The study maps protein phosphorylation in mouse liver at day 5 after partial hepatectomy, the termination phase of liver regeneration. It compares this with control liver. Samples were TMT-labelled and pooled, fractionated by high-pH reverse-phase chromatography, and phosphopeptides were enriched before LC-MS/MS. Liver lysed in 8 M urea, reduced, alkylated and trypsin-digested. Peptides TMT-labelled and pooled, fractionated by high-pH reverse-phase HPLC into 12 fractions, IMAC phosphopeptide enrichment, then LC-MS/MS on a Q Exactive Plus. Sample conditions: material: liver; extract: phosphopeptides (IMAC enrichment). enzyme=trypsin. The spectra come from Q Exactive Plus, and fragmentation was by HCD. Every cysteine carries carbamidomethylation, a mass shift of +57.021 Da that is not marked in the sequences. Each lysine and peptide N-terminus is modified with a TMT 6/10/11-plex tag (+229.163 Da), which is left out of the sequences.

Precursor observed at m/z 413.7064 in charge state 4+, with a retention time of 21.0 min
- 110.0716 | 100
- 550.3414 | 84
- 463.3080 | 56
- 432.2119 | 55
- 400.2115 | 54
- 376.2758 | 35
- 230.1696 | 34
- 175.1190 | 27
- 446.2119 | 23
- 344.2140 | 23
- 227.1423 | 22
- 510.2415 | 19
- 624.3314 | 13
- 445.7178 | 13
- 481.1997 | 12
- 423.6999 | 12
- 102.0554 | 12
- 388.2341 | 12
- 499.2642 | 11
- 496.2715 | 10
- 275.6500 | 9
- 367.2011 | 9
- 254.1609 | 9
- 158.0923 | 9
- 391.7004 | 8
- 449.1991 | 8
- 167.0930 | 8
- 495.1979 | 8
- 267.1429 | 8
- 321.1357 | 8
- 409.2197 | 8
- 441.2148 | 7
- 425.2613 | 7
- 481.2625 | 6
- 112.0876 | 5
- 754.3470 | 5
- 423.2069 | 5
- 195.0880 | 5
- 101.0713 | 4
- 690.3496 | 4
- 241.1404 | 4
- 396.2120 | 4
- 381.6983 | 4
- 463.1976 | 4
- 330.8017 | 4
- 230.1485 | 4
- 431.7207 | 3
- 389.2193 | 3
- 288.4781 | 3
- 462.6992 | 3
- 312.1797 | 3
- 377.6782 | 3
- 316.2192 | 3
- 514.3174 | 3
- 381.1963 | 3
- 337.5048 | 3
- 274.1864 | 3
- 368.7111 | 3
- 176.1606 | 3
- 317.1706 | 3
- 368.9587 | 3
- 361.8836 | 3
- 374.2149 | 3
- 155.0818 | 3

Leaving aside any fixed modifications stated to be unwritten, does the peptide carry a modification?
Yep: phosphorylation on S3 and oxidation on M4.

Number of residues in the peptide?
Peptide length = 10 residues.

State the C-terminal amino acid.
Lysine, i.e. K.

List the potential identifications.
1) NHS(+79.97)M(+15.99)GHISSK [0.99]

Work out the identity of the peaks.
110.0716  Imm-H
167.0930  int GH-CO
195.0880  int GH
230.1696  intact tag
241.1404  b2++
275.6500  b3-H3PO4++
316.2192  a1
344.2140  b1
376.2758  y1
377.6782  b5-H3PO4++
446.2119  b6-H3PO4++
463.3080  y2
495.1979  b6++
550.3414  y3
754.3470  b5-H3PO4